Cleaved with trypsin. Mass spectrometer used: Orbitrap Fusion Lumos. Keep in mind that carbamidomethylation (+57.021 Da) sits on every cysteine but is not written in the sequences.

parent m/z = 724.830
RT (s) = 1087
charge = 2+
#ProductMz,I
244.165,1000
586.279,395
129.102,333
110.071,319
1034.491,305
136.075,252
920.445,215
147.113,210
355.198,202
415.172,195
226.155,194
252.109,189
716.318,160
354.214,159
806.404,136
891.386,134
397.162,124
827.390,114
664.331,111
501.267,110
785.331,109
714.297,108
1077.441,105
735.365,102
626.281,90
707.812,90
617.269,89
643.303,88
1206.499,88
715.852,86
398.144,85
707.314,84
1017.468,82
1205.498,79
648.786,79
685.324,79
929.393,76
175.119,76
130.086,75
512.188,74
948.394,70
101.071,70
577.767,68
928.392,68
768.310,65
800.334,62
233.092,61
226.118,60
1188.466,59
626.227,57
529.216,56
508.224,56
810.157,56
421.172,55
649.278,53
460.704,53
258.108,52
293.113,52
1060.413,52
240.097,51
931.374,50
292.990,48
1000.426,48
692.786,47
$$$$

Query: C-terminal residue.
Lysine [K].

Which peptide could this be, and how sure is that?
YNHNNAAYEQPK - secure, 99%

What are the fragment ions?
101.071 (imm. Q) | 110.071 (imm. H) | 129.102 (y1-H2O) | 130.086 (y1-NH3) | 136.075 (imm. Y) | 147.113 (y1) | 226.118 (int QP) | 226.155 (y2-H2O) | 240.097 (int EQ-H2O) | 244.165 (y2) | 252.109 (int NH) | 258.108 (int EQ) | 293.113 (int YE) | 354.214 (y3-H2O) | 355.198 (y3-NH3) | 397.162 (b3-H2O) | 398.144 (b3-NH3) | 415.172 (b3) | 421.172 (int YEQ) | 501.267 (y4) | 512.188 (b4-NH3) | 529.216 (b4) | 577.767 (y10-NH3++) | 586.279 (y10++) | 626.227 (b5-NH3) | 643.303 (y11++) | 664.331 (y5) | 714.297 (b6) | 716.318 (prec-NH3++) | 735.365 (y6) | 768.310 (b7-NH3) | 785.331 (b7) | 806.404 (y7) | 920.445 (y8) | 931.374 (b8-NH3) | 948.394 (b8) | 1017.468 (y9-NH3) | 1034.491 (y9) | 1060.413 (b9-NH3) | 1077.441 (b9) | 1188.466 (b10-NH3) | 1205.498 (b10) | 1206.499 (b10 isotope)

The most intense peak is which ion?
Ion: y2. m/z: 244.165. Corresponds to the last 2 residues (PK), charge 1+.

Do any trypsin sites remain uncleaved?
There are none.

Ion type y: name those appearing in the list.
y1, y2, y4, y5, y6, y7, y8, y9, y10 and y11.